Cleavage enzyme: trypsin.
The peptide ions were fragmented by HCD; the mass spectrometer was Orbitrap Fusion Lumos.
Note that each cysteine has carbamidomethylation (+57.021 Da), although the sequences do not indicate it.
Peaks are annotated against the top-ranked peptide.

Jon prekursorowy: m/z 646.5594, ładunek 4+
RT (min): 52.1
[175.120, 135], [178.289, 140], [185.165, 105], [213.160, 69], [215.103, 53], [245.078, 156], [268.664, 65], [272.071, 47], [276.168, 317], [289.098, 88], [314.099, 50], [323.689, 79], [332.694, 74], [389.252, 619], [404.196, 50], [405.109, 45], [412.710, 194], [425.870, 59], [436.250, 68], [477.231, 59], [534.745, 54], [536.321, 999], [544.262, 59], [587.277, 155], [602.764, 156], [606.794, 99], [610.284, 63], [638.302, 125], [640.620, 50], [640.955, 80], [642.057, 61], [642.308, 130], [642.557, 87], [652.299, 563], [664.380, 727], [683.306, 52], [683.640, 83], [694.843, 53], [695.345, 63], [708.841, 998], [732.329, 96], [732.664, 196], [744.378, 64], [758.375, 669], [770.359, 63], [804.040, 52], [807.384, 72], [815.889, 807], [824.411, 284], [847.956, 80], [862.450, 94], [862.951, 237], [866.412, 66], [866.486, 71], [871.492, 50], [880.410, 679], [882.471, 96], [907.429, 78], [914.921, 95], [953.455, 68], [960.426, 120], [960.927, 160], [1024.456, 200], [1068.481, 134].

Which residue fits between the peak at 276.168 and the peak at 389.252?
Here the gap is 113.084, a match for leucine or isoleucine (L/I) with its residue mass of 113.084.

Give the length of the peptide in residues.
Residues: 21.

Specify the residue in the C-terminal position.
Arginine (R).

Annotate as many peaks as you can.
- 175.12: y1
- 276.17: y2
- 389.25: y3
- 536.32: y4
- 268.66: y4^2
- 664.38: y5
- 332.69: y5^2
- 824.41: y6
- 412.71: y6^2
- 953.46: y7
- 477.23: y7^2
- 1068.48: y8
- 534.75: y8^2
- 907.43: b8
- 602.76: b10^2
- 652.30: b11^2
- 708.84: b12^2
- 758.38: b13^2
- 815.89: b14^2
- 544.26: b14^3
- 880.41: b15^2
- 587.28: b15^3
- 960.43: b16^2
- 640.62: b16^3
- 1024.46: b17^2
- 683.31: b17^3
- 732.33: b18^3
- 323.69: y5-H2O^2
- 807.38: y6-NH3
- 404.20: y6-NH3^2
- 642.06: prec-H2O^4
- 642.31: prec-NH3^4
- 185.17: int(VL-CO)
- 213.16: int(VL)
- 215.10: int(VD)
- 245.08: int(DE)
- 289.10: int(CQ)
- 405.11: int(DEC)
- 640.96: b16^3 iso1
- 642.56: prec-NH3^4 iso1
- 683.64: b17^3 iso1
- 732.66: b18^3 iso1
- 960.93: b16^2 iso1

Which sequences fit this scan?
AEHEQQAIHCVLVDECQFLTR - 99%

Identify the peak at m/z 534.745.
m/z 534.745: y8^2, the last 8 residues (DECQFLTR), charge 2+.

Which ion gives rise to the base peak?
Ion: y4. m/z: 536.321. Corresponds to the last 4 residues (FLTR), charge 1+.

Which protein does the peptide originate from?
Thymidine kinase (tdk, P0A3L9), residues 74 to 94.